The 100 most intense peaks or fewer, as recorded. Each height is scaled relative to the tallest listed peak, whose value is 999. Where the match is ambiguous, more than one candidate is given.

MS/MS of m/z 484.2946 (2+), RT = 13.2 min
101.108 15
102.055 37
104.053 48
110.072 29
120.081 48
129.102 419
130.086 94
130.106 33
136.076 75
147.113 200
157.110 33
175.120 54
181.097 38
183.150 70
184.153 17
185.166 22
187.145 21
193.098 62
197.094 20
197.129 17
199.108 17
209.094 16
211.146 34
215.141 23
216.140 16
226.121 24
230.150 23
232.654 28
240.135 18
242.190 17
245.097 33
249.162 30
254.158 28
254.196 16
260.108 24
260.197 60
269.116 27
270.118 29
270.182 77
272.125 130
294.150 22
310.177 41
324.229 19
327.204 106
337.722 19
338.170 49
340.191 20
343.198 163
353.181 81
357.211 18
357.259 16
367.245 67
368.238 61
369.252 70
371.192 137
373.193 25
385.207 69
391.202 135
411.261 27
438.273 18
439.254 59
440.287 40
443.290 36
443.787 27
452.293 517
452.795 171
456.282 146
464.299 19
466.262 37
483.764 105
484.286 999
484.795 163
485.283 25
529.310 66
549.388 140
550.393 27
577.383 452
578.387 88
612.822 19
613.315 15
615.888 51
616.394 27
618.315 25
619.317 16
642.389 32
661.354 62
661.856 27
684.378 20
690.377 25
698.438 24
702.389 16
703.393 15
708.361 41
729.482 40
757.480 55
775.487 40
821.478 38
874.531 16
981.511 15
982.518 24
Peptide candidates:
1) RPLPLPM[Oxidation]K, confident, 99%
PTMs: oxidation on M7 | Theoretical neutral mass: 966.5685 Da | Mass error: +6.4 ppm | Matched intensity: 40% | Bonds covered: 6 of 7 | Organism: Methanococcus maripaludis | Precursor neutral mass: 966.575 Da
Peak identities: 452.293 -> precursor-CH4SO++, 577.383 -> b5, 129.102 -> y1-H2O, 147.113 -> y1, 452.795 -> precursor-CH4SO++ isotope, 549.388 -> a5, 391.202 -> y3, 327.204 -> y3-CH4SO, 130.086 -> y1-NH3, 578.387 -> b5 isotope, 367.245 -> b3, 104.053 -> M immonium, 440.287 -> y4-CH4SO, 821.478 -> b7, 130.106 -> y1-H2O isotope, 254.158 -> b2, 232.654 -> b4++, 550.393 -> a5 isotope, 373.193 -> y3-H2O, 230.150 -> y2-CH4SO, 294.150 -> y2, 464.299 -> b4, 324.229 -> LPL internal, 337.722 -> b6++, 101.108 -> K immonium

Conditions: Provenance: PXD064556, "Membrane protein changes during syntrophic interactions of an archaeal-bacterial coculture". Species in the dataset: Nitratidesulfovibrio vulgaris str. Hildenborough and Methanococcus maripaludis S2. The sample: treatment: monoculture; material: whole cells; medium: CCMA medium, anaerobic, 37 °C; time: stationary phase. Proteins were proteolysed with trypsin. Instrument used: Orbitrap Exploris 480. Fragmentation used: HCD.